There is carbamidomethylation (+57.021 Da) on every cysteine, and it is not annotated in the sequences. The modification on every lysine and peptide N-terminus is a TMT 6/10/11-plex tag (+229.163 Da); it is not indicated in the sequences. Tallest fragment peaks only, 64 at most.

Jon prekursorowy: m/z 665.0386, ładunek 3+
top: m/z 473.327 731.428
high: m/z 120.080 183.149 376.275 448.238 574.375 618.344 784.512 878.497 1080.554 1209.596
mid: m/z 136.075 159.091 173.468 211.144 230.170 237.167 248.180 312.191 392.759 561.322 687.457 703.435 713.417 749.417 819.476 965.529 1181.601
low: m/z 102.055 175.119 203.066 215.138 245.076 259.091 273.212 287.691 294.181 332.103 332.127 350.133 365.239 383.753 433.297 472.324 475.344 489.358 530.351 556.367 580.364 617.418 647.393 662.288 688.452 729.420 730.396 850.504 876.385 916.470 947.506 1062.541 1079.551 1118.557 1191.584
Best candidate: W(diox)IGLFSDEPITPK (90%)
Error: -1.7 ppm
Share of listed intensity explained: 85%
Cleavages seen: 12 of 12
Protein match: Saccharopine dehydrogenase [NADP(+), L-glutamate-forming] (CTHT_0065790, G0SGC1)
Protein positions: 324-336
Taxon: Chaetomium thermophilum
Measured neutral mass: 1992.094 Da
Explained peaks:
Imm-E 102.055
Imm-F 120.080
Imm-W 159.091
int PI-CO 183.149
int SD 203.066
int PI 211.144
int IT 215.138
intact tag 230.170
y2++ 237.167
int DE 245.076
y3++ 287.691
int PIT-H2O 294.181
int PIT 312.191
int FSD 350.133
y1 376.275
y5-H2O++ 383.753
y5++ 392.759
b1 448.238
y2 473.327
y3-H2O 556.367
b2 561.322
y3 574.375
b3 618.344
y4 687.457
a4 703.435
b4-H2O 713.417
b4 731.428
y5 784.512
a5 850.504
b5 878.497
b6 965.529
b7-H2O 1062.541
b7 1080.554
a8 1181.601
b8-H2O 1191.584
b8 1209.596

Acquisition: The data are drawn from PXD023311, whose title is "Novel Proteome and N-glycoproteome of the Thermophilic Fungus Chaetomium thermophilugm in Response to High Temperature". The sample was sourced from Thermochaetoides thermophila. Experimental condition: strain: CGMCC 3.17990; material: mycelium; medium: CCM medium; time: 3 days growth; temperature: 30, 50 and 55 °C mixed in one TMT set; fraction: 7. Protein cleavage by trypsin. Fragmentation: HCD; instrument: Q Exactive Plus.